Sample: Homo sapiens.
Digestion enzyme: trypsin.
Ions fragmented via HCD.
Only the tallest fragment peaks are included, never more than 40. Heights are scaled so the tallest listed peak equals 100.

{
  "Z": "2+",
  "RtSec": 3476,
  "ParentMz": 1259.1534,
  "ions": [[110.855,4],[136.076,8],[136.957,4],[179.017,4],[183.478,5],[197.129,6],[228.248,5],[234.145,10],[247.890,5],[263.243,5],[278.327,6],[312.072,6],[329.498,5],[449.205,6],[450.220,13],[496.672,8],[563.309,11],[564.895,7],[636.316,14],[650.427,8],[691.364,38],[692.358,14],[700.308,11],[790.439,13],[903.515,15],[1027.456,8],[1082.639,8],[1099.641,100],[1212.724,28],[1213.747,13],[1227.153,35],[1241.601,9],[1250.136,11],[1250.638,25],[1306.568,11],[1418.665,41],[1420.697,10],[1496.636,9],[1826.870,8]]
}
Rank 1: AM(+15.99)ESHKDEFTIIPVLVGALSESK, 90%
Mods: oxidation on M2; Molecular formula: C111H181N27O37S; Monoisotopic mass: 2516.2832 Da; Mass error: +3.6 ppm; From protein: Protein MEMO1 (MEMO1, Q9Y316); Residues: 143-165; Measured neutral mass: 2516.292 Da; Residues the ladder does not order: A1-K6, D7-I11, P13-V14, G17-A18, S20-E21, S22-K23
Annotation:
ion	m/z
y11	1099.64
b12	1418.67
y7	691.36
prec-CH4SO^2	1227.15
y12	1212.72
prec-NH3^2	1250.64
y9	903.52
y8	790.44
y4	450.22
b6	700.31
y5	563.31
prec-H2O^2	1250.14
y2	234.15
b9-CH4SO	1027.46
PV internal	197.13